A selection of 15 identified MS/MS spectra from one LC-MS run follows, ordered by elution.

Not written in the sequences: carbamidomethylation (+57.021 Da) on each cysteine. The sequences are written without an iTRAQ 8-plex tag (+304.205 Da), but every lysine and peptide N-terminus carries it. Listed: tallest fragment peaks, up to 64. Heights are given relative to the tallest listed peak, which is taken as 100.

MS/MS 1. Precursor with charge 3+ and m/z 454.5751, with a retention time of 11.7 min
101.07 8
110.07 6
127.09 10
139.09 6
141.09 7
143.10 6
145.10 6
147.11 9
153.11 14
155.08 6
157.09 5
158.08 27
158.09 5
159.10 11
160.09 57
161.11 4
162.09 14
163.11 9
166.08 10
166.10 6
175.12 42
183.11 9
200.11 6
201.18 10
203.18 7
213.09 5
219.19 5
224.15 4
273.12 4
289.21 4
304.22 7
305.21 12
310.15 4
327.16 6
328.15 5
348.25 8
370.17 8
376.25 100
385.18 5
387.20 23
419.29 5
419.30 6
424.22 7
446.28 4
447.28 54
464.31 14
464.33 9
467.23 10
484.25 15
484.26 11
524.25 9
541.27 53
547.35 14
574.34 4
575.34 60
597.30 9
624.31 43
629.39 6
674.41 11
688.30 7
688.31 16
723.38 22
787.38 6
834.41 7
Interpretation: AAQVM(+15.99)GPPDR
P(correct): 0.99
Modifications: oxidation on M5 | Formula: C50[13C]7H96N17[15N]O18S | Calculated mass: 1360.7076 Da | Explained intensity: 56% | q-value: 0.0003 | Order taken from the database: P8-D9
Peak labels: 376.25 = b1, 575.34 = b3, 447.28 = b2, 541.27 = y5, 624.31 = y6-CH4SO, 175.12 = y1, 387.20 = y3, 688.31 = y6, 484.25 = y4, 547.35 = a3, 674.41 = b4, 467.23 = y4-NH3, 524.25 = y5-NH3, 348.25 = a1, 370.17 = y3-NH3, 101.07 = immonium Q, 787.38 = y7, 158.09 = y1-NH3, 213.09 = internal-PD, 419.29 = a2, 385.18 = y7-H2O 2+, 273.12 = y2-NH3

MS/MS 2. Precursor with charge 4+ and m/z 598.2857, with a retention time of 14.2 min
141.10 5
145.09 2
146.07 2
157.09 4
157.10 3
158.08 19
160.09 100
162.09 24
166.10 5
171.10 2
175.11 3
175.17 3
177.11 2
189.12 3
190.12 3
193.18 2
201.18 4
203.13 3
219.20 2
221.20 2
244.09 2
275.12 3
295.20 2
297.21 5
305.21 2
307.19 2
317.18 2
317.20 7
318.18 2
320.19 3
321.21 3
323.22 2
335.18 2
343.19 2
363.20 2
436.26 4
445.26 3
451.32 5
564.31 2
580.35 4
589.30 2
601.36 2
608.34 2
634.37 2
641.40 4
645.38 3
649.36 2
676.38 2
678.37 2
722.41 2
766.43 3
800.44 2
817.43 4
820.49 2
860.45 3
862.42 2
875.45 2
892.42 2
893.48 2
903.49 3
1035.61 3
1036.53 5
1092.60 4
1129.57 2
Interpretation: MQNDSAENETAEGEEK
P(correct): 0.90
Modifications: only the fixed ones | Formula: C82[13C]14H156N26[15N]2O40S | Calculated mass: 2389.1165 Da | Explained intensity: 7% | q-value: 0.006 | Order taken from the database: N3-E12, G13-E14
Peak labels: 451.32 = y1, 436.26 = b1, 580.35 = y2, 766.43 = y4, 305.21 = whole tag, 564.31 = b2, 862.42 = b5-H2O

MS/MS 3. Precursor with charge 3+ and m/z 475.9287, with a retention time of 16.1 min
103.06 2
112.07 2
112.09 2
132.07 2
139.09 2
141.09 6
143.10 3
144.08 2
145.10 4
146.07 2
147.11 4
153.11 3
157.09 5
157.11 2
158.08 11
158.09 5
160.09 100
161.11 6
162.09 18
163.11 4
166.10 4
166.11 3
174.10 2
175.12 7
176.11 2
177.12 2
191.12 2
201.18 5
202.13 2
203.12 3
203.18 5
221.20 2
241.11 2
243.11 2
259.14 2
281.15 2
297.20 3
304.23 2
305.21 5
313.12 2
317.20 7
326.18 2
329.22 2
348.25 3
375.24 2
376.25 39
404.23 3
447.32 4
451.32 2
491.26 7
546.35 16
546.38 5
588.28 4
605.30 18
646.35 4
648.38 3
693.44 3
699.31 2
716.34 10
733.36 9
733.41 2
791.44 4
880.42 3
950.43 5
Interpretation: AVAFQNSQTR
P(correct): 0.99
Modifications: only the fixed ones | Formula: C54[13C]7H100N19[15N]O19 | Calculated mass: 1424.7679 Da | Explained intensity: 32% | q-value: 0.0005 | Order taken from the database: V2-A3, Q8-T9
Peak labels: 376.25 = b1, 605.30 = y5, 546.35 = b3, 716.34 = y6-NH3, 733.36 = y6, 175.12 = y1, 491.26 = y4, 305.21 = whole tag, 588.28 = y5-NH3, 447.32 = a2, 880.42 = y7, 404.23 = y3, 112.09 = immonium R-NH3, 157.11 = y1-H2O, 259.14 = y2-NH3

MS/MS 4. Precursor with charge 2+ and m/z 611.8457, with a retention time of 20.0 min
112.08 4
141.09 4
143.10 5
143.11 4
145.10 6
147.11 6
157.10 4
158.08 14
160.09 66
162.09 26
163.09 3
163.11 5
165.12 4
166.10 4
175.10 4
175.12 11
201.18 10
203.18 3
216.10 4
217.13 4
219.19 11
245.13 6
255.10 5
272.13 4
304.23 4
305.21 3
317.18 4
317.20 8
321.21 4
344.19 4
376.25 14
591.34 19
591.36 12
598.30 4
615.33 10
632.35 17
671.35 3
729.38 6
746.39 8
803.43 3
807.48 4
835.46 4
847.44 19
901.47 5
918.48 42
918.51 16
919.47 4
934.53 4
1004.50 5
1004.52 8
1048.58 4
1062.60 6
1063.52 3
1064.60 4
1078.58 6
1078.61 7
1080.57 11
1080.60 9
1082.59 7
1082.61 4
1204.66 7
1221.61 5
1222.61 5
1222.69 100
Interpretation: ATNPFVNR
P(correct): 0.99
Modifications: only the fixed ones | Formula: C47[13C]7H87N16[15N]O15 | Calculated mass: 1221.6773 Da | Explained intensity: 36% | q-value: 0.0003 | Order taken from the database: P4-F5
Peak labels: 1222.69 = prec, 847.44 = y7, 591.34 = b3, 632.35 = y5, 376.25 = b1, 175.12 = y1, 615.33 = y5-NH3, 746.39 = y6, 729.38 = y6-NH3, 934.53 = b6, 272.13 = y2-NH3, 835.46 = b5, 1048.58 = b7, 305.21 = whole tag

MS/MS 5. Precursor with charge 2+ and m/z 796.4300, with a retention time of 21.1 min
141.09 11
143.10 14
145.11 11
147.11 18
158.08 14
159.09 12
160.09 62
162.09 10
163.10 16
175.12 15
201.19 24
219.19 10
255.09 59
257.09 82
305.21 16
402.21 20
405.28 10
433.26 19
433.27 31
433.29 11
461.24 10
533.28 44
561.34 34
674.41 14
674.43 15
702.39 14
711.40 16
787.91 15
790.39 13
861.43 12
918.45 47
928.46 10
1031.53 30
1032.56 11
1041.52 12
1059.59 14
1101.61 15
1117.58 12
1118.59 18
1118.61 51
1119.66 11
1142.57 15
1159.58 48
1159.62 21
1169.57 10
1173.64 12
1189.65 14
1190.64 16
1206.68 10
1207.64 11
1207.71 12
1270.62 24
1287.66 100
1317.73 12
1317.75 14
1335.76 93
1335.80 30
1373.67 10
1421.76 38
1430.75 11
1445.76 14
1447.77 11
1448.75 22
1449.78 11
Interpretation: QQIGAQEGGPFR
P(correct): 0.99
Modifications: only the fixed ones | Formula: C62[13C]7H110N21[15N]O21 | Calculated mass: 1590.8421 Da | Explained intensity: 27% | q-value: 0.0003 | Order taken from the database: Q6-E7, P10-F11
Peak labels: 1159.58 = y11, 918.45 = y9, 533.28 = y5, 561.34 = b2, 433.27 = b1, 1031.53 = y10, 402.21 = y3-NH3, 305.21 = whole tag, 1142.57 = y11-NH3, 175.12 = y1, 787.91 = prec-NH3 2+, 1059.59 = b7, 674.41 = b3, 790.39 = y7, 861.43 = y8, 1173.64 = b9, 405.28 = a1

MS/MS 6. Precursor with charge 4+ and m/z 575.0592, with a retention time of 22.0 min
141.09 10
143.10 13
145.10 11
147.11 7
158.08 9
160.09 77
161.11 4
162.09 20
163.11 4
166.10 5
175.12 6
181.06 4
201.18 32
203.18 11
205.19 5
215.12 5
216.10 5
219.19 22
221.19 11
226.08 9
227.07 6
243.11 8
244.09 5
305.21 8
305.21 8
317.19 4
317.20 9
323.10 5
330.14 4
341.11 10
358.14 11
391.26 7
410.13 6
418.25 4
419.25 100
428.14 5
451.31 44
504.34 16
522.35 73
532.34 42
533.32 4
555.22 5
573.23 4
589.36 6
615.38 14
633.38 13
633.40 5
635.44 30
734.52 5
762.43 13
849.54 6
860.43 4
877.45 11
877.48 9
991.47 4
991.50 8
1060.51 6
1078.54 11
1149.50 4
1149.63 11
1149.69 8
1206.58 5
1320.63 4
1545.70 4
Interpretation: NLTEDNSQNQDVIAK
P(correct): 0.99
Modifications: only the fixed ones | Formula: C82[13C]14H161N27[15N]2O35 | Calculated mass: 2296.2120 Da | Explained intensity: 55% | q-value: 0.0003 | Order taken from the database: none
Peak labels: 419.25 = b1, 522.35 = y2, 451.31 = y1, 532.34 = b2, 635.44 = y3, 504.34 = a2, 615.38 = b3-H2O, 633.38 = b3, 762.43 = b4, 877.45 = b5, 1078.54 = b7, 358.14 = internal-NQD, 305.21 = whole tag, 243.11 = internal-QN, 991.50 = b6, 391.26 = a1, 849.54 = y5, 1060.51 = b7-H2O, 1206.58 = b8, 244.09 = internal-QD, 734.52 = y4, 216.10 = internal-SQ, 1545.70 = b11-H2O, 860.43 = b5-NH3, 330.14 = internal-NSQ, 1320.63 = b9

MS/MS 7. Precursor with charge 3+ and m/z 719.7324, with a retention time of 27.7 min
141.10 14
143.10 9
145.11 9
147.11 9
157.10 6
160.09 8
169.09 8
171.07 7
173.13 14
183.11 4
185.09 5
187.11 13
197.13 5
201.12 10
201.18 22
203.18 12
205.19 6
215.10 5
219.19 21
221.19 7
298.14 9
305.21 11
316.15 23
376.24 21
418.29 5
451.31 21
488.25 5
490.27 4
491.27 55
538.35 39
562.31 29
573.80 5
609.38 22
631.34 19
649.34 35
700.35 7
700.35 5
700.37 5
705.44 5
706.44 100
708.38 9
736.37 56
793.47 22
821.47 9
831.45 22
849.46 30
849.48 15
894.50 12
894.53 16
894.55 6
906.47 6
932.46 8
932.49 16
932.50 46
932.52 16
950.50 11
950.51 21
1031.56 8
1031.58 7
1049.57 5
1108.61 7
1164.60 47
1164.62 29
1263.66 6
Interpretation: ADASSLTVDVTSPASK
P(correct): 0.99
Modifications: only the fixed ones | Formula: C78[13C]14H157N23[15N]2O33 | Calculated mass: 2156.1786 Da | Explained intensity: 70% | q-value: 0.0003 | Order taken from the database: none
Peak labels: 706.44 = y4, 736.37 = b5, 491.27 = b2, 1164.60 = b9, 932.50 = b7-H2O, 538.35 = y2, 649.34 = b4, 849.46 = b6, 562.31 = b3, 316.15 = internal-TVD, 831.45 = b6-H2O, 793.47 = y5, 609.38 = y3, 950.51 = b7, 376.24 = b1, 451.31 = y1, 631.34 = b4-H2O, 894.53 = y6, 173.13 = internal-SL-CO, 141.10 = internal-PA-CO, 187.11 = internal-VD-CO, 305.21 = whole tag, 201.12 = internal-SL, 708.38 = a5, 169.09 = internal-PA, 1031.56 = b8-H2O, 1108.61 = y8, 1263.66 = b10, 215.10 = internal-VD, 1049.57 = b8, 183.11 = internal-SL-H2O

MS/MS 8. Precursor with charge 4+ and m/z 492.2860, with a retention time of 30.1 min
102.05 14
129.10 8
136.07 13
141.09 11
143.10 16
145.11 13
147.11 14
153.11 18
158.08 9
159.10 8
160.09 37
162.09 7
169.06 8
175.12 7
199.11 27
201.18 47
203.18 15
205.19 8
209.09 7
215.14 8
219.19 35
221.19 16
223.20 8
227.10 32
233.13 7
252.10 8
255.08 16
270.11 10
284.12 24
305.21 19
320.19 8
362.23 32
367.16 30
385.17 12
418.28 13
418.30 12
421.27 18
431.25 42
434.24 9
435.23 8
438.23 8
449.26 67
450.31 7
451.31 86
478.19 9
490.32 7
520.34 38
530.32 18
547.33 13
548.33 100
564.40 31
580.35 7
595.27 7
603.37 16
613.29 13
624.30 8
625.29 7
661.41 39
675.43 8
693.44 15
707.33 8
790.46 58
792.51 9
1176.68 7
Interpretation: GSVLEPEGTVEIK
P(correct): 0.99
Modifications: only the fixed ones | Formula: C73[13C]14H148N20[15N]2O28 | Calculated mass: 1965.1244 Da | Explained intensity: 55% | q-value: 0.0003 | Order taken from the database: P6-T9
Peak labels: 548.33 = b3, 451.31 = y1, 449.26 = b2, 790.46 = b5, 431.25 = b2-H2O, 661.41 = b4, 520.34 = a3, 227.10 = internal-EP, 362.23 = b1, 564.40 = y2, 199.11 = internal-EP-CO, 284.12 = internal-PEG, 305.21 = whole tag, 421.27 = a2, 530.32 = b3-H2O, 693.44 = y3, 102.05 = immonium E, 792.51 = y4, 675.43 = y3-H2O, 1176.68 = y8

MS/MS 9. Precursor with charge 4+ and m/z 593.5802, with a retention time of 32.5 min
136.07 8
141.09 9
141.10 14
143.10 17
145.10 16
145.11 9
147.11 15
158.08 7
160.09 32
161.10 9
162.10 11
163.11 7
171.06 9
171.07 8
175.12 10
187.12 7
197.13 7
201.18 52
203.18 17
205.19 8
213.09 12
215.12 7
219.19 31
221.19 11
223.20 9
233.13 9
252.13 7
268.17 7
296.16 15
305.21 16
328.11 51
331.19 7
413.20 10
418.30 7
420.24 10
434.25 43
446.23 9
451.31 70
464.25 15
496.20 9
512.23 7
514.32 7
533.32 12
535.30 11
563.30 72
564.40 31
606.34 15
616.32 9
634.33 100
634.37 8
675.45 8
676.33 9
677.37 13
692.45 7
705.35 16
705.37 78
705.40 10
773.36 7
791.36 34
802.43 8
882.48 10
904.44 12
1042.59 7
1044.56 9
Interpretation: EEAAPPTPAPDDLAQLK
P(correct): 0.99
Modifications: only the fixed ones | Formula: C91[13C]14H171N25[15N]2O34 | Calculated mass: 2370.2892 Da | Explained intensity: 52% | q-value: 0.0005 | Order taken from the database: P6-A14
Peak labels: 634.33 = b3, 705.37 = b4, 563.30 = b2, 451.31 = y1, 328.11 = internal-PDD, 434.25 = b1, 564.40 = y2, 305.21 = whole tag, 606.34 = a3, 464.25 = internal-PPTPA, 296.16 = internal-PPT, 677.37 = a4, 213.09 = internal-PD, 535.30 = a2, 616.32 = b3-H2O, 496.20 = internal-PAPDD, 675.45 = y3-NH3, 802.43 = b5, 692.45 = y3, 512.23 = internal-PDDLA

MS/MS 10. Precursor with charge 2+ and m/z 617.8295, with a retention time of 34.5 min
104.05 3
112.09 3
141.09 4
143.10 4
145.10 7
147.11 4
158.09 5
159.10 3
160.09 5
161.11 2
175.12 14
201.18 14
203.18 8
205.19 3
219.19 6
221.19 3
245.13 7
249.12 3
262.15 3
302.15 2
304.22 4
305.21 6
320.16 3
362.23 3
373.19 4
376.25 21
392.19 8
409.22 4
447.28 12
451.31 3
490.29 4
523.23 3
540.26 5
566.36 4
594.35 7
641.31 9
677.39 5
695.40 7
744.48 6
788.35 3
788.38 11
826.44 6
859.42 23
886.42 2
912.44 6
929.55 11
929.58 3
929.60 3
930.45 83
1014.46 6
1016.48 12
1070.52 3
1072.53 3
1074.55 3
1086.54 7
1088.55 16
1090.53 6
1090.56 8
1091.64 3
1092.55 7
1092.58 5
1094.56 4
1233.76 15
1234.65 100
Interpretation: AAFTMFSR
P(correct): 0.99
Modifications: only the fixed ones | Formula: C49[13C]7H87N14[15N]O14S | Calculated mass: 1233.6483 Da | Explained intensity: 47% | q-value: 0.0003 | Order taken from the database: none
Peak labels: 1234.65 = prec, 859.42 = y7, 376.25 = b1, 175.12 = y1, 447.28 = b2, 788.38 = y6, 641.31 = y5, 392.19 = y3-NH3, 695.40 = b4, 594.35 = b3, 245.13 = y2-NH3, 826.44 = b5, 158.09 = y1-NH3, 677.39 = b4-H2O, 540.26 = y4, 409.22 = y3, 566.36 = a3, 262.15 = y2, 112.09 = immonium R-NH3, 320.16 = internal-AFT, 523.23 = y4-NH3, 104.05 = immonium M, 302.15 = internal-AFT-H2O

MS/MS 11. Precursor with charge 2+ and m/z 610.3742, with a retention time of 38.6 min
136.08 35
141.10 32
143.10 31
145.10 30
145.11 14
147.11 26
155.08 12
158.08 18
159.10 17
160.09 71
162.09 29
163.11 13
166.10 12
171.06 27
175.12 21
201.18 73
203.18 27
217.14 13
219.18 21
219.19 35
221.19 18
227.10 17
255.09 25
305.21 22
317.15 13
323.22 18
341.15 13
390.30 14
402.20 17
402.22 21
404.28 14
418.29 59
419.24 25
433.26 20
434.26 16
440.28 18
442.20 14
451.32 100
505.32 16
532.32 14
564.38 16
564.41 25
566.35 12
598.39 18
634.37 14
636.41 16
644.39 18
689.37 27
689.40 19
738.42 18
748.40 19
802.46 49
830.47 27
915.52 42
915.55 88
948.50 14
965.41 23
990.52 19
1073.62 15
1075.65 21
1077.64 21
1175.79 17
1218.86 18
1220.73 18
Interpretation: LLGNVPFR
P(correct): 0.90
Modifications: only the fixed ones | Formula: C50[13C]7H94N15[15N]O13 | Calculated mass: 1218.7391 Da | Explained intensity: 13% | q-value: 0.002 | Order taken from the database: G3-V5, P6-F7
Peak labels: 418.29 = b1, 802.46 = y7, 689.37 = y6, 419.24 = y3, 175.12 = y1, 402.22 = y3-NH3, 390.30 = a1

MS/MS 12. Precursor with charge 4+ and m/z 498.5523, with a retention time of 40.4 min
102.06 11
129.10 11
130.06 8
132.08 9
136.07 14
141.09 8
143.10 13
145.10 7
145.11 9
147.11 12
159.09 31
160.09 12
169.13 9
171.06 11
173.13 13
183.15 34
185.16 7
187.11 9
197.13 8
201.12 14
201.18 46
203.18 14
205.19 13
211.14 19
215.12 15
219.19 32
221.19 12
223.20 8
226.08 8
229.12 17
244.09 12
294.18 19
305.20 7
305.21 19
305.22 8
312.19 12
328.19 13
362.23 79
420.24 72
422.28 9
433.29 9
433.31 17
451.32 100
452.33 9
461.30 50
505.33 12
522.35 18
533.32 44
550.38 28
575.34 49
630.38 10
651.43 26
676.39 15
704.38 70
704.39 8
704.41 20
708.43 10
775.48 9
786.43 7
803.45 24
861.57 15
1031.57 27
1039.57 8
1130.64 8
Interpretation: GVNEVLDVPLTVK
P(correct): 0.99
Modifications: only the fixed ones | Formula: C76[13C]14H155N21[15N]2O26 | Calculated mass: 1990.1924 Da | Explained intensity: 44% | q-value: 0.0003 | Order taken from the database: L6-D7, P9-L10
Peak labels: 451.32 = y1, 362.23 = b1, 704.38 = b4, 461.30 = b2, 575.34 = b3, 550.38 = y2, 1031.57 = b7, 651.43 = y3, 803.45 = b5, 305.21 = whole tag, 433.31 = a2, 861.57 = y5, 676.39 = a4, 328.19 = internal-VLD, 102.06 = immonium E, 422.28 = y5-H2O 2+, 1130.64 = b8, 786.43 = b5-NH3

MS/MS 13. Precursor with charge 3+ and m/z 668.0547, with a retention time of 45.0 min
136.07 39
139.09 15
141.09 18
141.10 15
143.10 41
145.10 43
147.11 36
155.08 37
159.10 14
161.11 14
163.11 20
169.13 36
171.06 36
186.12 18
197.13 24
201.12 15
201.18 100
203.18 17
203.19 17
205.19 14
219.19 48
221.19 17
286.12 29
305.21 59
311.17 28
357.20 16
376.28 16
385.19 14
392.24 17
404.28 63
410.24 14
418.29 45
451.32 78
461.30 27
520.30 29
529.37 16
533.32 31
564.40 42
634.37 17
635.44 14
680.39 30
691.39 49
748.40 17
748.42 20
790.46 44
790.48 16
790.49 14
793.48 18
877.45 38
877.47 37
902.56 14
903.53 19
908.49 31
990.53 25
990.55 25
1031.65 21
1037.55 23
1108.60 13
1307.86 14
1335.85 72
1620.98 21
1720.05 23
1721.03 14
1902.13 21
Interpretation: SQIDELYATIKI
P(correct): 0.90
Modifications: only the fixed ones | Formula: C77[13C]14H152N20[15N]2O27 | Calculated mass: 2001.1608 Da | Explained intensity: 15% | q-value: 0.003 | Order taken from the database: I3-D4, Y7-I10, K11-I12
Peak labels: 305.21 = whole tag, 564.40 = y2, 136.07 = immonium Y, 877.45 = b5, 520.30 = b2, 990.53 = b6, 748.40 = b4, 392.24 = b1

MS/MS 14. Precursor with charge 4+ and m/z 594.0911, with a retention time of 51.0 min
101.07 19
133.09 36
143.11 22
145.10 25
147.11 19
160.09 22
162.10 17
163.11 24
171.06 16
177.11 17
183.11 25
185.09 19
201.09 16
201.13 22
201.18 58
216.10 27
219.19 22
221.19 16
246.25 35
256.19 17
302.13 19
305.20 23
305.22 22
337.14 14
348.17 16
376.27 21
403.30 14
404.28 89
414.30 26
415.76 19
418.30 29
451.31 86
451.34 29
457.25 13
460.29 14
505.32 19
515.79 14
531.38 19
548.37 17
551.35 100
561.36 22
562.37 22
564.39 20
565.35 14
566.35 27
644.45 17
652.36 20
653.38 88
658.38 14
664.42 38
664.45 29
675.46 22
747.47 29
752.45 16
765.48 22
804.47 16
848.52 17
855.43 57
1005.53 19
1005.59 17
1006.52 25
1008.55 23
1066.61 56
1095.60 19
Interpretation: VFLTTAEVISQQVSDK
P(correct): 0.99
Modifications: only the fixed ones | Formula: C92[13C]14H177N25[15N]2O33 | Calculated mass: 2372.3412 Da | Explained intensity: 38% | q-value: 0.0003 | Order taken from the database: T5-E7, V8-I9
Peak labels: 551.35 = b2, 404.28 = b1, 653.38 = y3, 451.31 = y1, 1066.61 = b7, 664.42 = b3, 747.47 = b4-H2O, 566.35 = y2, 1008.55 = y6, 305.22 = whole tag, 765.48 = b4, 101.07 = immonium Q, 1095.60 = y7, 848.52 = b5-H2O, 752.45 = y4

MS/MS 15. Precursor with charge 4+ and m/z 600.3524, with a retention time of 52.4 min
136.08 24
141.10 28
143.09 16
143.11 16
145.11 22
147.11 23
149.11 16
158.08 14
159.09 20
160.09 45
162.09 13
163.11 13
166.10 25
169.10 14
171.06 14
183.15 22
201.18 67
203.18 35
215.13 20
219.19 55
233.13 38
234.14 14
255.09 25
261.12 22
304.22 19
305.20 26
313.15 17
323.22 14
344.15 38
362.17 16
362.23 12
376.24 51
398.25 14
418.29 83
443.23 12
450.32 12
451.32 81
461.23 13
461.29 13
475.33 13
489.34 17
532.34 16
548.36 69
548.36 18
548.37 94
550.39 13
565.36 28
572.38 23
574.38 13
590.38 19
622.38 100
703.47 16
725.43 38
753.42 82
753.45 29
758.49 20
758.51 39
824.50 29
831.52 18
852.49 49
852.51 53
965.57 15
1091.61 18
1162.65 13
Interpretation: LFGMVLGSAPYTVPLPK
P(correct): 0.99
Modifications: only the fixed ones | Formula: C100[13C]14H184N24[15N]2O27S | Calculated mass: 2397.3955 Da | Explained intensity: 40% | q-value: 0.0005 | Order taken from the database: G7-V13, P14-L15
Peak labels: 622.38 = b3, 548.37 = y2, 418.29 = b1, 753.42 = b4, 451.32 = y1, 852.49 = b5, 758.51 = y4, 725.43 = a4, 824.50 = a5, 565.36 = b2, 136.08 = immonium Y, 1091.61 = b8-H2O, 313.15 = internal-GSAP, 362.17 = internal-PYT, 965.57 = b6, 461.23 = internal-PYTV, 1162.65 = b9-H2O

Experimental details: The sample material stems from Mus musculus. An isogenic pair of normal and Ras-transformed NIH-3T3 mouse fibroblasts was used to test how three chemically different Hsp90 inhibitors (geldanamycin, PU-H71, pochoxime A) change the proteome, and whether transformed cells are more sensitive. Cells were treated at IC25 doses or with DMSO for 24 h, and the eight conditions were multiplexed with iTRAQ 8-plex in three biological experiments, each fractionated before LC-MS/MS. Sample conditions: material: cultured fibroblast cells; time: 24 h treatment; medium: DMEM with 10% fetal bovine serum; mixed in run: normal NIH-3T3 and Ras-transformed NIH-3T3 cells treated with vehicle (DMSO), geldanamycin, PU-H71 or pochoxime A. The sample was digested using trypsin. The data come from TripleTOF 5600.